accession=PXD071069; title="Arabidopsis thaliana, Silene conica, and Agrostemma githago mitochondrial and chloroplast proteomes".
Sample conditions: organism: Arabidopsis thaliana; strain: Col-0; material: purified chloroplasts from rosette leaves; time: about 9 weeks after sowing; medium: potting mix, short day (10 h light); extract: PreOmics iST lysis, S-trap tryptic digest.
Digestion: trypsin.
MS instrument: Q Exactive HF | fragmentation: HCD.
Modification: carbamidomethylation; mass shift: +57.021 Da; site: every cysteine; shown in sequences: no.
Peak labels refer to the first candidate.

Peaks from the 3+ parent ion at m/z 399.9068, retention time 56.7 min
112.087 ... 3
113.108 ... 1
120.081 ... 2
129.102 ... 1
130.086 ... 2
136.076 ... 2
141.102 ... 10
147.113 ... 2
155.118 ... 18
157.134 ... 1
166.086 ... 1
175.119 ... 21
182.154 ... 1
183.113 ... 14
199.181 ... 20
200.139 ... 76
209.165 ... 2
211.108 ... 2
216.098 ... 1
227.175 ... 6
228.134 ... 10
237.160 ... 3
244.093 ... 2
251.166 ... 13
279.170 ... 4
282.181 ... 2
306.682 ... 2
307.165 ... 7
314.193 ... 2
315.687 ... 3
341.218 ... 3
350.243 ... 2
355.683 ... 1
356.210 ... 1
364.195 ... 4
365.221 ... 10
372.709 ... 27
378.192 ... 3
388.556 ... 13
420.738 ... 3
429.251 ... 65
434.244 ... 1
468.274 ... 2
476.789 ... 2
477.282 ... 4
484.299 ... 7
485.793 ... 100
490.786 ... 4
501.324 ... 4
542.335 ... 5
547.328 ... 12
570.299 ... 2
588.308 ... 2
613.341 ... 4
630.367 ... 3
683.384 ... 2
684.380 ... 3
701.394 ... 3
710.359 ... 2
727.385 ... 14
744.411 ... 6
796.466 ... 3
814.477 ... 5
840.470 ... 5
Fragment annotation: 175.119 = y1, 501.324 = y4, 251.166 = y4^2, 429.251 = y8^2, 485.793 = y9^2, 542.335 = y10^2, 228.134 = b2, 341.218 = b3, 484.299 = y4-17, 840.470 = y8-17, 420.738 = y8-17^2, 476.789 = y9-18^2, 477.282 = y9-17^2, 211.108 = b2-17, 200.139 = a2, 199.181 = internal II-28, 227.175 = internal II, 112.087 = imm. R-17
Interpretation: NIIDGIARGLR (0.50); alternatively NIIDGLARGLR (0.50)
Leucine and isoleucine cannot be told apart here.
Neutral mass: 1196.699 Da